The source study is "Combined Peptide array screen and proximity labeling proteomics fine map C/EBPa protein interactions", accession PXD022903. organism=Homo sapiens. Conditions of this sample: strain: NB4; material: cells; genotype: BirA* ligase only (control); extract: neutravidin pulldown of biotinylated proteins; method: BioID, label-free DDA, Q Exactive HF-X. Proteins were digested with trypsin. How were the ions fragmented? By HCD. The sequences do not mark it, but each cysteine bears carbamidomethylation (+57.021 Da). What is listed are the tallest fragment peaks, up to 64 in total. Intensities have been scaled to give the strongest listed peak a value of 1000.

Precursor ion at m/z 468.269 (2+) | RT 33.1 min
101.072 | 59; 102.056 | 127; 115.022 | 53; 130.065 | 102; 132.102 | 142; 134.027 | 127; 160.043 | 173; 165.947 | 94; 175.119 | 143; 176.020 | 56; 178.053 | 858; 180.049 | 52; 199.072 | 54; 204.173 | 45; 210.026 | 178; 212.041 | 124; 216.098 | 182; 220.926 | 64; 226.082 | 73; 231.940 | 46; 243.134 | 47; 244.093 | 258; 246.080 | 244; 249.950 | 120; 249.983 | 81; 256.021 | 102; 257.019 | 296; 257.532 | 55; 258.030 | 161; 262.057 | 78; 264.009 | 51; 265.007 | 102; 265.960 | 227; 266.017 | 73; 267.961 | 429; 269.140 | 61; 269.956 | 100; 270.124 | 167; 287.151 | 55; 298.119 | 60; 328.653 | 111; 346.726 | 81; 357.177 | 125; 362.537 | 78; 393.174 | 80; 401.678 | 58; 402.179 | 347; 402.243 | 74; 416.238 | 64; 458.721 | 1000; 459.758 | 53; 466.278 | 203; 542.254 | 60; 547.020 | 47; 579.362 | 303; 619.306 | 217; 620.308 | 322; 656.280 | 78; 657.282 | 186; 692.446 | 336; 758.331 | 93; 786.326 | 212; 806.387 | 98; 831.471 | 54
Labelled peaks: {"y1 +R": 175.119, "y3 +YK": 466.278, "y4 +I": 579.362, "y5 +L": 692.446, "y5++": 346.726, "b2 +NE": 244.093, "b3 +L": 357.177, "y6-H2O++": 402.243, "b2-H2O": 226.082, "a2": 216.098, "prec-NH3++": 459.758, "E immonium": 102.056}
Likeliest peptide: NELIYKR - probable, 85%
Modified residues: none | Monoisotopic mass: 934.5236 Da | Share of listed intensity explained: 20% | Cleavages seen: 4 of 6 | Protein match: Large ribosomal subunit protein uL30 (RPL7, P18124) | Termini: one end was not made by the enzyme | Residues the ladder does not order: N1-E2, Y5-K6